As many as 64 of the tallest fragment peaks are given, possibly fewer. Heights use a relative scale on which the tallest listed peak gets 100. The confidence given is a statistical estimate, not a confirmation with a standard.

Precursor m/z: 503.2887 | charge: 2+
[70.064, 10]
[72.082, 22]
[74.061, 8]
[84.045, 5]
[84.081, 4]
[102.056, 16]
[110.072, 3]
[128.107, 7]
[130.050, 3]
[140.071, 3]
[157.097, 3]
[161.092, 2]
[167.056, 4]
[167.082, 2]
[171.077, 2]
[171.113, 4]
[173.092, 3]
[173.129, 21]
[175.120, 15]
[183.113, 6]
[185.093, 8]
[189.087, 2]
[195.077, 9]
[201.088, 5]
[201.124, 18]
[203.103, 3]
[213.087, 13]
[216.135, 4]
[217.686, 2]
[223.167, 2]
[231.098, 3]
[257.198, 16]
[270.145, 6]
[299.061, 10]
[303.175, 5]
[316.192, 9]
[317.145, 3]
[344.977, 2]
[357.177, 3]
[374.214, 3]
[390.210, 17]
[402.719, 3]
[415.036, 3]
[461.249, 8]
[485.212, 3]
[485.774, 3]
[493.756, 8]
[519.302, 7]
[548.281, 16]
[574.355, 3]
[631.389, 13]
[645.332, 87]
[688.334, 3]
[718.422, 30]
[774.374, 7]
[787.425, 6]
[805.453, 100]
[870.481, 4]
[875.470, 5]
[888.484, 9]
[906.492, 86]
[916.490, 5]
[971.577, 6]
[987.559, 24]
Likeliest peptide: VTSSKISQR
Probability: 0.99
Mods: none
Elemental formula: C41H76N14O15
Calculated monoisotopic mass: 1004.5615 Da
Mass error: +1.4 ppm
Intensity explained: 52%
Backbone bonds with an ion: 7 of 8
Order not fixed by the main ion series: K5-I6
Peak annotations: 805.45 [y7]; 906.49 [y8]; 718.42 [y6]; 72.08 [immonium V]; 173.13 [a2]; 201.12 [b2]; 390.21 [y3]; 175.12 [y1]; 631.39 [y5]; 888.48 [y8-H2O]; 74.06 [immonium T]; 183.11 [b2-H2O]; 270.15 [b3-H2O]; 84.05 [immonium Q-NH3]; 303.18 [y2]; 216.14 [internal-SK]; 84.08 [immonium K-NH3]; 357.18 [b4-H2O]; 171.08 [internal-TS-H2O]; 189.09 [internal-TS]; 161.09 [internal-TS-CO]
Likely co-fragmented peptide: ETEPSSAQR (2+, m/z 502.74): 231.10 [b2]; 374.21 [y3]; 461.25 [y4]; 548.28 [y5]; 645.33 [y6]; 774.37 [y7]

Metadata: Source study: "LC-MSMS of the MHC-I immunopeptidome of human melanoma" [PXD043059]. Sample organism: Homo sapiens. Experimental condition: extract: MHC class I immunoprecipitated peptides. No digest: the peptides were measured without adding a protease. MS used: orbitrap.